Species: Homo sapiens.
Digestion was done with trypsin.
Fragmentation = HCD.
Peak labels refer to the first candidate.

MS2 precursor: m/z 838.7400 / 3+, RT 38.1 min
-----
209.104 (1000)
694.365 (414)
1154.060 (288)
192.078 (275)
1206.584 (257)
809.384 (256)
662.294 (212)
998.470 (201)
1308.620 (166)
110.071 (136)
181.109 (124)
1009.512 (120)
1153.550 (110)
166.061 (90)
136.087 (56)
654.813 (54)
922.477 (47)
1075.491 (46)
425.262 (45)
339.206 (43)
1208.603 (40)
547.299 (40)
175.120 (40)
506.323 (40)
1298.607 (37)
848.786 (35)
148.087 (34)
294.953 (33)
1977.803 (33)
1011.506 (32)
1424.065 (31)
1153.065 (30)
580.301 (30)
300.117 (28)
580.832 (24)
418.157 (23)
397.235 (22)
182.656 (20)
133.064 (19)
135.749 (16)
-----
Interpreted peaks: 175.120 -> y1 +R, 425.262 -> y3 +HL, 694.365 -> y6 +GPD, 809.384 -> y7 +D, 922.477 -> y8 +I, 1009.512 -> y9 +S, 1308.620 -> y12 +PSN[Deamidated], 654.813 -> y12(2+), 1153.550 -> y21(2+), 209.104 -> b2 +AH, 547.299 -> b5 +PLQ, 1206.584 -> b11, 181.109 -> a2, 300.117 -> int SDP, 339.206 -> int PLQ, 418.157 -> int QSSD, 110.071 -> imm H, 1154.060 -> y21(2+) isotope
Candidate: AHPLQLEQSSDPSN[Deamidated]SIDGPDHLR [0.90]
Modifications: deamidation on N14
Formula: C105H164N32O40
Calculated mass: 2513.1783 Da
Matched intensity: 70%
Bonds covered: 9 of 22
Measured neutral mass: 2513.198 Da
Order taken from the database: A1-H2, P3-Q5, L6-D11, P12-N14, G18-D20, H21-L22